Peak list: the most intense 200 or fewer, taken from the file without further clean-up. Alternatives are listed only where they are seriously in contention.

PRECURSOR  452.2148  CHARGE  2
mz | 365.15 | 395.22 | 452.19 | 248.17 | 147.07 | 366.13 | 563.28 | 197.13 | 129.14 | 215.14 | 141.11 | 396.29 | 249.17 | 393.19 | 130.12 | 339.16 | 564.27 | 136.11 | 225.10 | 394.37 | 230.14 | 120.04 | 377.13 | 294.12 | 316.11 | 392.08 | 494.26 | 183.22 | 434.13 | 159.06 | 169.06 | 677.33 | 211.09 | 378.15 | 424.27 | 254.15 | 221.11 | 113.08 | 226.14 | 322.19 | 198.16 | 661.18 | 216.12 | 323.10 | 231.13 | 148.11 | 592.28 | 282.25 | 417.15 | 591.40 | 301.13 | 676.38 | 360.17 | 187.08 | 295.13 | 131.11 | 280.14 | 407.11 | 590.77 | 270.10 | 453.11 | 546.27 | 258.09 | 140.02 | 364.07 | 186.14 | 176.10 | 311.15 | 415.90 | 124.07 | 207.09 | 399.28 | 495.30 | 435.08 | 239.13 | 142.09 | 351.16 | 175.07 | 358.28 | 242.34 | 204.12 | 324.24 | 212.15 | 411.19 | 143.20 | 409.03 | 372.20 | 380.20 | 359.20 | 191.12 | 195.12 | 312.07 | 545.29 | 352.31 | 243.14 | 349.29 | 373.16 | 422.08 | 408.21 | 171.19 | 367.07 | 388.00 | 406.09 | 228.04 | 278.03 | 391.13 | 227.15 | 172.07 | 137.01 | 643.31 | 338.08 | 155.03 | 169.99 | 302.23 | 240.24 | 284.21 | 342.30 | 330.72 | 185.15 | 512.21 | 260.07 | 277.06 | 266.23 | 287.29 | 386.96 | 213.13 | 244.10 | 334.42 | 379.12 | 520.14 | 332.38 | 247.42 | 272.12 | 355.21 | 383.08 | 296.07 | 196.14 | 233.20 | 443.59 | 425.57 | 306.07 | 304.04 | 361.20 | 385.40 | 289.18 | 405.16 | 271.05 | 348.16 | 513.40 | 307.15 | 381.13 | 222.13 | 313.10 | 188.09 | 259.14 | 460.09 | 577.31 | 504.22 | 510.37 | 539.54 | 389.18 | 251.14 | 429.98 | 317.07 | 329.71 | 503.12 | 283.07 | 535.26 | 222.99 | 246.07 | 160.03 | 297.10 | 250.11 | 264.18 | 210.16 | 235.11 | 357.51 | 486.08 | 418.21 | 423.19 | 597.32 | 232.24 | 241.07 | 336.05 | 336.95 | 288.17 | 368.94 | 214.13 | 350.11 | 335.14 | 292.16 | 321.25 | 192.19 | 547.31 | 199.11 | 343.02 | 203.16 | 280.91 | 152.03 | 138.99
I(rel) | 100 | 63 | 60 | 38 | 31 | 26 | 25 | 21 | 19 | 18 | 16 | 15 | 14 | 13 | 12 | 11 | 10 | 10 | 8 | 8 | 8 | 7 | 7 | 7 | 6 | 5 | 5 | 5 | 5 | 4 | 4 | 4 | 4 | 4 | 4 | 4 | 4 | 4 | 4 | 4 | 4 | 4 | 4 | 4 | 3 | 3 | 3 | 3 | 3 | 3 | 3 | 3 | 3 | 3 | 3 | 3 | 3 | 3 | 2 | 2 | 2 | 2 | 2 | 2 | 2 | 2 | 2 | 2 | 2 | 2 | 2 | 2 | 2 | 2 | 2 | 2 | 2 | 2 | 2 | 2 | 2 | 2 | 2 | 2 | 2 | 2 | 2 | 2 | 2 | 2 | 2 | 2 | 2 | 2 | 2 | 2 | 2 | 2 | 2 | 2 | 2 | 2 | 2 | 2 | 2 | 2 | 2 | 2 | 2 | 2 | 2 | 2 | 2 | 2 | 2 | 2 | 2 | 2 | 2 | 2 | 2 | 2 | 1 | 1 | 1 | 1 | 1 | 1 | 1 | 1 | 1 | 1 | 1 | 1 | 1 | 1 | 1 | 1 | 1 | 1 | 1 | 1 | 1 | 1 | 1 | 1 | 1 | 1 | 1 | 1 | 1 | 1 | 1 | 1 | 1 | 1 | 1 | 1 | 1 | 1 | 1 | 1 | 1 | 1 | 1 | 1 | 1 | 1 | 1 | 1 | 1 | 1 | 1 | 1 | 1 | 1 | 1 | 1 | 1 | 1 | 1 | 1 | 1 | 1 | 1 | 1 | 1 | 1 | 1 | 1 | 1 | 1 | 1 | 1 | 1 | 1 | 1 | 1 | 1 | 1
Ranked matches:
1) ELS[Phospho]VFTK | very strong
Mods: phosphorylation on S3; Formula: C38H63N8O15P; Precursor error: -0.0 ppm; Explained intensity: 28%; Backbone bonds with an ion: 4 of 6; Measured neutral mass: 902.415 Da; Residues whose order the peaks leave open: E1-S3
Marked peaks:
395.22  y3
248.17  y2
147.07  y1
563.28  y5-H3PO4
129.14  y1-H2O
215.14  a2
396.29  y3 M+1
564.27  y5-H3PO4 M+1
225.10  b2-H2O
120.04  imm F
392.08  b3-H2O
494.26  y4
676.38  y6-H3PO4
495.30  y4 M+1

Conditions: Derived from Plasmodium berghei anka. Recorded for this sample: strain: ANKA. Fragments were measured at unit resolution, so match them within 0.5 m/z.